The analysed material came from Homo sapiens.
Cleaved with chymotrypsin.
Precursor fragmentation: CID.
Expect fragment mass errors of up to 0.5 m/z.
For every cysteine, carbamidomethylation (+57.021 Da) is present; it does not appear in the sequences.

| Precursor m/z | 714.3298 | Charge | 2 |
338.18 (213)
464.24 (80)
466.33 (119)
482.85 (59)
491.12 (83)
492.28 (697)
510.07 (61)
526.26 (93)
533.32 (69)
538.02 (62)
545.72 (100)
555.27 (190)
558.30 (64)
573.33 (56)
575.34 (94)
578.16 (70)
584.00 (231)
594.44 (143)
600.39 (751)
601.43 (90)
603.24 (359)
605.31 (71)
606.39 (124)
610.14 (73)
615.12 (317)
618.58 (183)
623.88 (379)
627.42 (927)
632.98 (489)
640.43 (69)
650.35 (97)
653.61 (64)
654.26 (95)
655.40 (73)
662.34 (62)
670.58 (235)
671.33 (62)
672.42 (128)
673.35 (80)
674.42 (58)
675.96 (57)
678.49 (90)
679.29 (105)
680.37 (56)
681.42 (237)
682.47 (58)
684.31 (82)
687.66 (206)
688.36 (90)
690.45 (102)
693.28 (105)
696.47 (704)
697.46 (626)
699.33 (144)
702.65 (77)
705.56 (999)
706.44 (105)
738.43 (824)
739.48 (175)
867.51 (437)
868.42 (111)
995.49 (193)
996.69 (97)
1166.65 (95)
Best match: SSSGNQEGSQKRY
Probability: 0.99
Close rivals: none in contention
Chemical formula: C56H90N20O24 | Theoretical neutral mass: 1426.6437 Da | Intensity explained: 42% | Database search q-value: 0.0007 | Organism: Homo sapiens | Observed mass: 1426.645 Da
Fragment ions:
338.18,y2
466.33,y3
594.44,y4
681.42,y5
738.43,y6
867.51,y7
995.49,y8
555.27,y9²⁺
1166.65,y10
584.00,y10²⁺
627.42,y11²⁺
690.45,b7
623.88,b12²⁺
533.32,a6
705.56,p-H2O²⁺
682.47,y5 isotope
739.48,y6 isotope
868.42,y7 isotope